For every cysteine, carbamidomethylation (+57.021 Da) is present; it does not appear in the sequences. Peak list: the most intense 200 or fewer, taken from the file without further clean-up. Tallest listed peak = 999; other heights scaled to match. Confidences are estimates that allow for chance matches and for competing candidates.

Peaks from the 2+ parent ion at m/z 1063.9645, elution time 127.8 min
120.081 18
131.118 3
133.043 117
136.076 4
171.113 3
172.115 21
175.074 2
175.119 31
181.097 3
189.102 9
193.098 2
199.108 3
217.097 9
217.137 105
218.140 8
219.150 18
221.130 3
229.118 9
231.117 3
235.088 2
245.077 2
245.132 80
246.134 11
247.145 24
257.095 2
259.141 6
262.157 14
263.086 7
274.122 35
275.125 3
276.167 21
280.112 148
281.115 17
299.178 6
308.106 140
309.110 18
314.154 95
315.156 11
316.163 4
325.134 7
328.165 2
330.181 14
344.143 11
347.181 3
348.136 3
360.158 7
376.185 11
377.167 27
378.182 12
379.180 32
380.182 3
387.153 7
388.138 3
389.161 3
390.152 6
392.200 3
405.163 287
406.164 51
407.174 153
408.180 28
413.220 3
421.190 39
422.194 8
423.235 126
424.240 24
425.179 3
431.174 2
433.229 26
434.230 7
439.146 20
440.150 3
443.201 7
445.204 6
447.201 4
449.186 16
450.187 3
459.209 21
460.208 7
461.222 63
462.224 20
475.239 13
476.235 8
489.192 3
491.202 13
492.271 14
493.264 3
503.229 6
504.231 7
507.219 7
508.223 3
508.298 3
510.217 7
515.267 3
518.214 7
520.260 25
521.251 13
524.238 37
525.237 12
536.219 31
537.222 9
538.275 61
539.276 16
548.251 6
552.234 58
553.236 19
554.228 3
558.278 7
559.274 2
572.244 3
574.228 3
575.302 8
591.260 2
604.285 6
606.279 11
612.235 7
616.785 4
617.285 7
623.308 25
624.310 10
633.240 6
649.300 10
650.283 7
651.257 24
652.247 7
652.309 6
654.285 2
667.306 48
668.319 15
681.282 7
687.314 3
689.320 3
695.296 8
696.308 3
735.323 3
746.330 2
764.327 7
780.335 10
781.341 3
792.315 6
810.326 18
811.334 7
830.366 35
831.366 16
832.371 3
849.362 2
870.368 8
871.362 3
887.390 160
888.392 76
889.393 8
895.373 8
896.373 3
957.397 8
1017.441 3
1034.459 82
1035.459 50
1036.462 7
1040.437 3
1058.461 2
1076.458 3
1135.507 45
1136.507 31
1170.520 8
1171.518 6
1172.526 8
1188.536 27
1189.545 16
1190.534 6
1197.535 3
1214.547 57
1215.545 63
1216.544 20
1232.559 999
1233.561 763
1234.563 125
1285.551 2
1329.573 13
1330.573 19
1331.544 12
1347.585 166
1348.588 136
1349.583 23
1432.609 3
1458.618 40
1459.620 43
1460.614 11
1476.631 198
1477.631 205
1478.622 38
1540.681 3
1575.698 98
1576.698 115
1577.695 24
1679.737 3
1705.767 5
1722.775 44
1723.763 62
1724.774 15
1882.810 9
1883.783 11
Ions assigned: 120.081 imm(F), 133.043 imm(C(cam)), 136.076 imm(Y), 171.113 PT-CO internal, 175.119 y1, 181.097 PT-H2O internal, 199.108 PT internal, 217.137 a2, 218.140 a2 iso1, 219.150 FV-CO internal, 229.118 VE internal, 245.077 ED internal, 245.132 b2, 246.134 b2 iso1, 247.145 FV internal, 259.141 y2-NH3, 274.122 LC internal, 275.125 LC internal iso1, 276.167 y2, 280.112 CF-CO internal, 281.115 CF-CO internal iso1, 308.106 CF internal, 309.110 CF internal iso1, 344.143 VED internal, 376.185 FVE internal, 377.167 a3, 387.153 b3-H2O, 405.163 b3, 406.164 b3 iso1, 407.174 CFV internal, 408.180 CFV internal iso1, 421.190 LCF internal, 422.194 LCF internal iso1, 423.235 y3, 424.240 y3 iso1, 520.260 LCFV internal, 524.238 a4, 525.237 a4 iso1, 536.219 CFVE internal, 537.222 CFVE internal iso1, 552.234 b4, 553.236 b4 iso1, 616.785 y10^2, 649.300 y5-H2O, 650.283 y5-NH3, 667.306 y5, 830.366 y6, 831.366 y6 iso1, 832.371 y6 iso2, 870.368 y7-NH3, 887.390 y7, 888.392 y7 iso1, 889.393 y7 iso2, 895.373 b7, 896.373 b7 iso1, 1017.441 y8-NH3, 1034.459 y8, 1035.459 y8 iso1, 1036.462 y8 iso2, 1135.507 y9, 1136.507 y9 iso1, 1214.547 y10-H2O, 1215.545 y10-H2O iso1, 1216.544 y10-H2O iso2, 1232.559 y10, 1233.561 y10 iso1, 1234.563 y10 iso2, 1329.573 y11-H2O, 1330.573 y11-H2O iso1, 1347.585 y11, 1348.588 y11 iso1, 1349.583 y11 iso2, 1458.618 y12-H2O, 1459.620 y12-H2O iso1, 1460.614 y12-H2O iso2, 1476.631 y12, 1477.631 y12 iso1, 1478.622 y12 iso2, 1575.698 y13, 1576.698 y13 iso1, 1577.695 y13 iso2, 1722.775 y14, 1882.810 y15
Matches: {"MLCFVEDPTFGYEDFTR": "99%"}
Modifications: only the fixed ones
Formula: C96H135N21O30S2
Calculated monoisotopic mass: 2125.9125 Da
Precursor mass error: +0.9 ppm
Source protein: Sestrin-2 (SESN2, P58004)
Residues: 312-328
Species: Homo sapiens
Neutral mass: 2125.914 Da
Cleavage: one end was not made by the enzyme

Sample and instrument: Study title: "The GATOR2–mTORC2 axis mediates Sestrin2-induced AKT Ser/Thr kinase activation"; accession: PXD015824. Sample from Homo sapiens. Proteolytic enzyme: trypsin. The instrument was Orbitrap Fusion, and the fragmentation method was HCD.